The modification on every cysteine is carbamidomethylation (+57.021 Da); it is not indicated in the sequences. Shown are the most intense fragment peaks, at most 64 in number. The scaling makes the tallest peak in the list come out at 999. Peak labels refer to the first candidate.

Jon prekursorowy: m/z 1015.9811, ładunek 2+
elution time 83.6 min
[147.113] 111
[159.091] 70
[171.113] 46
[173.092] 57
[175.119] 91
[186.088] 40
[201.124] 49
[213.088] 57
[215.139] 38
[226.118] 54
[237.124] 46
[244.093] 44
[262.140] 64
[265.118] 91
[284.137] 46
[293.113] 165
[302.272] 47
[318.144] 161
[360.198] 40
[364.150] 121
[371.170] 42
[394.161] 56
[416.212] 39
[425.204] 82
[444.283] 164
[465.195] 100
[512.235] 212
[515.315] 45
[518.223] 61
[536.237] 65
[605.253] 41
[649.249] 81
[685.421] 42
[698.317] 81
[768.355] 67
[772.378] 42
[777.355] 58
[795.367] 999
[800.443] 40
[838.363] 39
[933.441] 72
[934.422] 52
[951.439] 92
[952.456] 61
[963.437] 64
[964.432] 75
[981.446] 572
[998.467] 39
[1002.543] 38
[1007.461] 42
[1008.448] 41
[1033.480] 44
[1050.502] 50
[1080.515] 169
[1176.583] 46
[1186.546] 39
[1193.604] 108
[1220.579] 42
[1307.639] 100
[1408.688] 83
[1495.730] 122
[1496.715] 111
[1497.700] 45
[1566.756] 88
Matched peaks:
| m/z | ion |
|---|---|
| 147.11 | y1 |
| 159.09 | imm. W |
| 173.09 | b2 |
| 237.12 | internal-TY-28 |
| 262.14 | y2 |
| 265.12 | internal-TY |
| 284.14 | internal-WP |
| 293.11 | internal-YE |
| 318.14 | b3-18 |
| 364.15 | internal-YEA |
| 371.17 | internal-PWS |
| 394.16 | internal-TYE |
| 416.21 | internal-STNL |
| 425.20 | y3 |
| 465.20 | b4 |
| 512.24 | y4 |
| 518.22 | b5-18 |
| 536.24 | b5 |
| 605.25 | b6-18 |
| 698.32 | y5 |
| 777.36 | y6-18 |
| 795.37 | y6 |
| 838.36 | b8 |
| 933.44 | b9-18 |
| 934.42 | b9-17 |
| 951.44 | b9 |
| 963.44 | y7-18 |
| 964.43 | y7-18+i |
| 981.45 | y7 |
| 1007.46 | precursor-17^2 |
| 1033.48 | b10-17 |
| 1050.50 | b10 |
| 1080.52 | y8 |
| 1176.58 | y9-17 |
| 1193.60 | y9 |
| 1307.64 | y10 |
| 1408.69 | y11 |
| 1495.73 | y12 |
| 1566.76 | y13 |
Call: ATYEASTNLVWPWSYDK
Assignment confidence: firm
Also possible: n/a
Mods: none
Precursor error: +2.7 ppm
Explained intensity: 77%
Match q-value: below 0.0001
Precursor neutral mass: 2029.948 Da

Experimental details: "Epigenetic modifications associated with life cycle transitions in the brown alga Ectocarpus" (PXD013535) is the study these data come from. The sample material stems from Ectocarpus siliculosus. Recorded for this sample: strain: Ec32; material: histones from isolated nuclei; extract: acid-extracted histones, SDS-PAGE gel band, protease digest. Enzymatic digestion was performed using trypsin. The measurements used Q Exactive HF-X as the mass spectrometer and HCD for fragmentation.